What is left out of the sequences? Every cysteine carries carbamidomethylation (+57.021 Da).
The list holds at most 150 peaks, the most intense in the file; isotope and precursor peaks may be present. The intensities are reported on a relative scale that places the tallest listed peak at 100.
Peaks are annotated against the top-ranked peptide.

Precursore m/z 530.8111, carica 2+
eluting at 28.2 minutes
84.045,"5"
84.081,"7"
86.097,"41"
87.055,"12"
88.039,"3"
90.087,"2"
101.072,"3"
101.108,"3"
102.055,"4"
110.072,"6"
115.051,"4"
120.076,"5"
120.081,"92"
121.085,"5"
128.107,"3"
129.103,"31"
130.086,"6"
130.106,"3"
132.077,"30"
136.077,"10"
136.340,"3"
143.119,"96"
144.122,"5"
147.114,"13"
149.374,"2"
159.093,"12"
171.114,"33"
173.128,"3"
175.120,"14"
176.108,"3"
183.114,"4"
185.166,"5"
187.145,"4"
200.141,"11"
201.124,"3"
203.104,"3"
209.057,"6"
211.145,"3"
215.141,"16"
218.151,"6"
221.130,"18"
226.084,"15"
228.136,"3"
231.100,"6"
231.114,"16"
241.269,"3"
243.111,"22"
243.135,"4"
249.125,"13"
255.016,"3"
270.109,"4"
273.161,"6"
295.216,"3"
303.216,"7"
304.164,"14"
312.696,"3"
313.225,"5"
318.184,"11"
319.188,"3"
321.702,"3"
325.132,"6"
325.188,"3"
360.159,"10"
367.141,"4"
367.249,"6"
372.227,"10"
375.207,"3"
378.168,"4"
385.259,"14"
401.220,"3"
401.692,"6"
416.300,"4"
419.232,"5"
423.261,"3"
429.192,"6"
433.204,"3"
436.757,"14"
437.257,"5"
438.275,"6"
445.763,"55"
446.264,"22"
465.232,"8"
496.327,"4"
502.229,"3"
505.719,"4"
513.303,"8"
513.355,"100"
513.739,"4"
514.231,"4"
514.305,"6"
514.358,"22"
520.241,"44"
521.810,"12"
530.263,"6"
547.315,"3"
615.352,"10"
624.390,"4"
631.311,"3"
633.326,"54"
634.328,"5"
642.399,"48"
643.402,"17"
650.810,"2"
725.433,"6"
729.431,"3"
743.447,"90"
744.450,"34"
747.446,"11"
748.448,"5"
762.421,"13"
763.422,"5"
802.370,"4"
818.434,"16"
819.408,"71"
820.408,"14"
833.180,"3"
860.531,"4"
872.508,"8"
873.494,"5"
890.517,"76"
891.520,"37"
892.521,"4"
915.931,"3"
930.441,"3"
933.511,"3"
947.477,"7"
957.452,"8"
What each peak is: 84.045 [Imm-E-18] | 84.081 [Imm-K-17] | 86.097 [Imm-L/I] | 101.108 [Imm-K] | 102.055 [Imm-E] | 120.081 [Imm-F] | 121.085 [Imm-F isotope] | 129.103 [y1-18] | 130.086 [y1-17] | 130.106 [y1-18 isotope] | 143.119 [a2] | 144.122 [a2 isotope] | 147.114 [y1] | 171.114 [b2] | 203.104 [internal TE-28] | 211.145 [internal PI] | 221.130 [internal FT-28] | 231.100 [internal TE] | 231.114 [internal FT-18] | 249.125 [internal FT] | 303.216 [y2] | 312.696 [y5-18^2] | 318.184 [b3] | 319.188 [b3 isotope] | 321.702 [y5^2] | 360.159 [internal FTE-18] | 367.249 [internal PIR] | 372.227 [y6^2] | 378.168 [internal FTE] | 401.220 [b4-18] | 416.300 [y3] | 419.232 [b4] | 436.757 [y7-18^2] | 437.257 [y7-18^2 isotope] | 445.763 [y7^2] | 446.264 [y7^2 isotope] | 496.327 [y4-17] | 513.355 [y4] | 521.810 [p-18^2] | 624.390 [y5-18] | 642.399 [y5] | 643.402 [y5 isotope] | 725.433 [y6-18] | 743.447 [y6] | 744.450 [y6 isotope] | 872.508 [y7-18] | 873.494 [y7-17] | 890.517 [y7] | 891.520 [y7 isotope] | 892.521 [y7 2nd isotope]
Rank 1: GIFTEPIRK (secure)
Precursor error: -0.0 ppm | Cleavages seen: 7 of 8 | Order taken from the database: G1-I2
Probable second peptide in the scan: NQWLSEER/2 at m/z 531.25, with 175.120 [y1] | 243.111 [b2] | 304.164 [y2] | 429.192 [b3] | 433.204 [y3] | 520.241 [y4] | 633.326 [y5] | 819.408 [y6]

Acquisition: The biological source of the sample is Prevotella intermedia ATCC 25611 = DSM 20706. Recorded for this sample: strain: ATCC 25611; medium: brain-heart infusion and tryptic soy broth with hemin, vitamin K and cysteine; time: 24 h growth. Cleavage enzyme: trypsin. Which instrument? Orbitrap Fusion Lumos.